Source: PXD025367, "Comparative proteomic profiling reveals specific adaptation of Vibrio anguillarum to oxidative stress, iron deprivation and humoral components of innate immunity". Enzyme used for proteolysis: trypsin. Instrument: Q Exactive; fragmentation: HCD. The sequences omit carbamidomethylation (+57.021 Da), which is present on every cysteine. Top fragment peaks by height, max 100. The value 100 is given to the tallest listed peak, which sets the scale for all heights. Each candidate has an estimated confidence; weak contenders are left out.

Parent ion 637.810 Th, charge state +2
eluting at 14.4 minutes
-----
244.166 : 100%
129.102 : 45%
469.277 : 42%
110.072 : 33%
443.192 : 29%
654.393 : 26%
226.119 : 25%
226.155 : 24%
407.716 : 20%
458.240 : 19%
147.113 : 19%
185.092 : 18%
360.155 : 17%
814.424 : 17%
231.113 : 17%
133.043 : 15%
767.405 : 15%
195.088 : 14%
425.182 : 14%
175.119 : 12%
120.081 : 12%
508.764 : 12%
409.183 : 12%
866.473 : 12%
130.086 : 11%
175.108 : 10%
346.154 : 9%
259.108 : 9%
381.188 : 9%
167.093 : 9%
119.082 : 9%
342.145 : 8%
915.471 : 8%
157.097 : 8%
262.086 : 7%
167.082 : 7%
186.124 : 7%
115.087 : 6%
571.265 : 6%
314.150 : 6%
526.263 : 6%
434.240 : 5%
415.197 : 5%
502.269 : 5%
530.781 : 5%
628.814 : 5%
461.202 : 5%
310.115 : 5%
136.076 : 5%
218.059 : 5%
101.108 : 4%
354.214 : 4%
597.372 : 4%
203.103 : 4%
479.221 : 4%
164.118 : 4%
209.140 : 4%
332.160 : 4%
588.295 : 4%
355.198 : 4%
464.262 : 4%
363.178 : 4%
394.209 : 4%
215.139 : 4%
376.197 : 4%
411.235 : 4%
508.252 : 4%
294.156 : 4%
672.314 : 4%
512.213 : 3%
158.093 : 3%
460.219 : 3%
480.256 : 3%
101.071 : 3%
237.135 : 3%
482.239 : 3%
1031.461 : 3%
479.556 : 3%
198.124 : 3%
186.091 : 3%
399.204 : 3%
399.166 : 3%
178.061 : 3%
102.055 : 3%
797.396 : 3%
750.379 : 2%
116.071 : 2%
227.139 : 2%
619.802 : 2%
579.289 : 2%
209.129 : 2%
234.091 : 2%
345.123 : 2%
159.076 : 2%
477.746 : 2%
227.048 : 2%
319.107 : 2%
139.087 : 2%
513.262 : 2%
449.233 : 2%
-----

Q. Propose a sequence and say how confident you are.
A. [-17.0265]-QFTTCGKPQPK (fairly confident, 90%)

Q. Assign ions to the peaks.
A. 147.113 -> y1 | 244.166 -> y2 | 469.277 -> y4 | 597.372 -> y5 | 654.393 -> y6 | 814.424 -> y7 | 407.716 -> y7²⁺ | 915.471 -> y8 | 458.240 -> y8²⁺ | 508.764 -> y9²⁺ | 259.108 -> b2 | 360.155 -> b3 | 461.202 -> b4 | 1031.461 -> b9 | 129.102 -> y1-H2O | 130.086 -> y1-NH3 | 226.155 -> y2-H2O | 227.139 -> y2-NH3 | 354.214 -> y3-H2O | 355.198 -> y3-NH3 | 797.396 -> y7-NH3 | 399.204 -> y7-NH3²⁺ | 449.233 -> y8-H2O²⁺ | 342.145 -> b3-H2O | 443.192 -> b4-H2O | 231.113 -> a2 | 332.160 -> a3 | 628.814 -> precursor-H2O²⁺ | 175.108 -> internal TT-CO | 185.092 -> internal TT-H2O | 186.124 -> internal GK | 198.124 -> internal PQ-CO | 203.103 -> internal TT | 218.059 -> internal CG | 226.119 -> internal PQ | 234.091 -> internal TC-CO | 262.086 -> internal TC | 319.107 -> internal TCG | 346.154 -> internal CGK | 411.235 -> internal GKPQ | 101.071 -> immonium Q | 101.108 -> immonium K | 120.081 -> immonium F | 133.043 -> immonium C(cam)

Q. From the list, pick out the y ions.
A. y1, y2, y4, y5, y6, y7, y8 and y9.